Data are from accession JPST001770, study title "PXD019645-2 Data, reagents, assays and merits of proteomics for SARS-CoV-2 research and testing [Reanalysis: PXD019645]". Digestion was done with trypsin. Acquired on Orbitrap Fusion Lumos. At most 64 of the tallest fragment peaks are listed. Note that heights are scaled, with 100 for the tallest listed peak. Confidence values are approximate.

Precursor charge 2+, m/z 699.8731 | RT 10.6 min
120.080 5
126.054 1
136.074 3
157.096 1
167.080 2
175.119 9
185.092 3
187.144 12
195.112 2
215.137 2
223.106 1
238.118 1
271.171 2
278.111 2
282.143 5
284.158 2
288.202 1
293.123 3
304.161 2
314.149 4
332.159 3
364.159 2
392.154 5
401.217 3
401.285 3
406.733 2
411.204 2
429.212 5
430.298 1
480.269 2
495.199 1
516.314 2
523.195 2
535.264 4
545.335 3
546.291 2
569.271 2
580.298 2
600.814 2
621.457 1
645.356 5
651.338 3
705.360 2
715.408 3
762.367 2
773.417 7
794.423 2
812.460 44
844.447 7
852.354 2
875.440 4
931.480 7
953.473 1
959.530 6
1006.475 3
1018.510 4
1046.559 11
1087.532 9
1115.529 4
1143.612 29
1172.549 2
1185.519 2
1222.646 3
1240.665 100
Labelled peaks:
* 175.119 = y1
* 288.202 = y2
* 715.408 = y7
* 812.460 = y8
* 406.733 = y8^2
* 959.530 = y9
* 480.269 = y9^2
* 1046.559 = y10
* 1143.612 = y11
* 1240.665 = y12
* 1222.646 = y12-H2O
* 238.118 = b3-H2O
* 569.271 = b6-H2O
* 157.096 = internal-SP-CO
* 167.080 = internal-SP-H2O
* 185.092 = internal-SP
* 195.112 = internal-PP
* 282.143 = internal-SPP
* 284.158 = internal-SPV
* 314.149 = internal-PSF-H2O
* 332.159 = internal-PSF
* 429.212 = internal-PPSF
* 120.080 = imm(F)
Possible sequences:
- ASPPSFPSGSPVLR: 99%
Modifications: none; Chemical formula: C63H99N17O19; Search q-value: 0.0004; Measured neutral mass: 1397.732 Da; Order not shown by the fragments: A1-S2, S8-V12